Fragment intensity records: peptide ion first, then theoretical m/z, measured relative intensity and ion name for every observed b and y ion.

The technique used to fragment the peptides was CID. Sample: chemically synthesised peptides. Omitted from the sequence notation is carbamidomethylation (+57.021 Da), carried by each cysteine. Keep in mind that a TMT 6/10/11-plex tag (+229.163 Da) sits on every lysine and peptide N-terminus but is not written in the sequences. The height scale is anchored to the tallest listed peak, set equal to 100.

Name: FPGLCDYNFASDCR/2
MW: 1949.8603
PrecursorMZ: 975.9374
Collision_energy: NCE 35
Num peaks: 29
335.150 35 y2
377.239 29 b1
450.177 2 y3
474.291 1 b2
516.714 17 y8++
531.313 5 b3
537.209 3 y4
608.246 7 y5
644.397 6 b4
654.243 4 y10++
739.295 2 y12++
755.314 6 y6
787.822 26 y13++
804.428 5 b5
869.357 11 y7
919.455 60 b6
1032.420 62 y8
1082.518 7 b7
1147.447 8 y9
1196.561 6 b8
1307.478 12 y10
1343.629 9 b9
1414.666 8 b10
1420.562 3 y11
1477.583 6 y12
1501.698 4 b11
1574.636 100 y13
1616.725 56 b12
1776.756 4 b13

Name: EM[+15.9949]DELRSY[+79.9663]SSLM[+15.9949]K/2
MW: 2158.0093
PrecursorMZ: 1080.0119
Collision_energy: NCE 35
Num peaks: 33
359.213 12 b1
376.276 24 y1
506.248 5 b2
523.311 9 y2
621.275 100 b3
636.395 9 y3
648.815 2 y8++
675.286 2 b8++
705.357 7 y9++
723.427 11 y4
750.318 25 b4
762.318 3 b10++
769.878 8 y10++
810.459 11 y5
818.860 9 b11++
827.391 5 y11++
863.402 11 b5
892.378 9 b12++
900.909 22 y12++
1019.503 27 b6
1053.489 14 y6
1106.535 2 b7
1140.521 18 y7
1296.622 8 y8
1349.565 3 b8
1409.706 19 y9
1436.597 2 b9
1523.629 2 b10
1538.749 53 y10
1636.713 12 b11
1653.776 5 y11
1783.748 9 b12
1800.811 4 y12

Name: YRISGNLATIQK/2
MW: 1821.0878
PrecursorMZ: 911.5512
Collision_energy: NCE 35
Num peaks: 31
376.276 79 y1
393.234 12 b1
451.797 2 y6++
460.761 3 b6++
504.334 100 y2
508.819 9 y7++
517.303 3 b7++
549.335 28 b2
552.822 9 b8++
580.845 9 y9++
603.346 21 b9++
617.418 62 y3
659.888 9 b10++
662.419 9 b3
715.438 16 y11++
718.466 64 y4
723.917 26 b11++
749.451 9 b4
789.503 62 y5
806.472 12 b5
920.515 22 b6
1016.630 29 y7
1033.599 22 b7
1073.652 28 y8
1104.636 50 b8
1160.684 50 y9
1205.684 34 b9
1273.768 53 y10
1318.768 66 b10
1429.869 19 y11
1446.827 78 b11

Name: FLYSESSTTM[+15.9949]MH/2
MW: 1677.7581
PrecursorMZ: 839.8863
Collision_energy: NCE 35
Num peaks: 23
287.117 16 y2
377.239 25 b1
434.153 12 y3
470.181 9 y8++
490.323 34 b2
513.697 16 y9++
535.200 12 y4
636.248 12 y5
653.386 72 b3
723.280 38 y6
740.418 31 b4
810.312 44 y7
869.461 69 b5
939.355 6 y8
956.493 41 b6
1026.387 22 y9
1043.525 25 b7
1144.572 31 b8
1189.450 19 y10
1245.620 34 b9
1302.534 16 y11
1392.655 34 b10
1523.696 100 b11